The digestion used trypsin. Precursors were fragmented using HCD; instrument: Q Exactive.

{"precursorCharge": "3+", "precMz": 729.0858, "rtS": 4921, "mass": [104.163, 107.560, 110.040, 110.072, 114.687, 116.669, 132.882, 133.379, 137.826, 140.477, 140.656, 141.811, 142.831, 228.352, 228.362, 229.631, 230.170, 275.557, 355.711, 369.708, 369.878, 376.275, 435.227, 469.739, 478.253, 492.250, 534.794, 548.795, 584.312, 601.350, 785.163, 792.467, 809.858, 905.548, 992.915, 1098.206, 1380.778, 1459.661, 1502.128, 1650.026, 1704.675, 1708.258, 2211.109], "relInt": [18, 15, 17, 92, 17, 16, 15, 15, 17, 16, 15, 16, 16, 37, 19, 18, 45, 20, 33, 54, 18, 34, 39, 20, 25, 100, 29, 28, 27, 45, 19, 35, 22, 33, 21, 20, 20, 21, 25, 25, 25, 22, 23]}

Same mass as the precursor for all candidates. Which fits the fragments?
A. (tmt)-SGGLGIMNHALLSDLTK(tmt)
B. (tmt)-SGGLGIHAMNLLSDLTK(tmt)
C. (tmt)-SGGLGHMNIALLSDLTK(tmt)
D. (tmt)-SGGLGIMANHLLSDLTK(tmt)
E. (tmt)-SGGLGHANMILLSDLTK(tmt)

Choice C ((tmt)-SGGLGHMNIALLSDLTK(tmt)). Totals of matched b and y ions: 6 for A, 5 for B, 9 for C, 5 for D and 6 for E.

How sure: 0.99
Labelled peaks: immonium H at 110.072, tag ion at 230.170, b6²⁺ at 369.708, y1 at 376.275, b7²⁺ at 435.227, b8²⁺ at 492.250, b9²⁺ at 548.795, b10²⁺ at 584.312, b5 at 601.350, y5 at 792.467, y6 at 905.548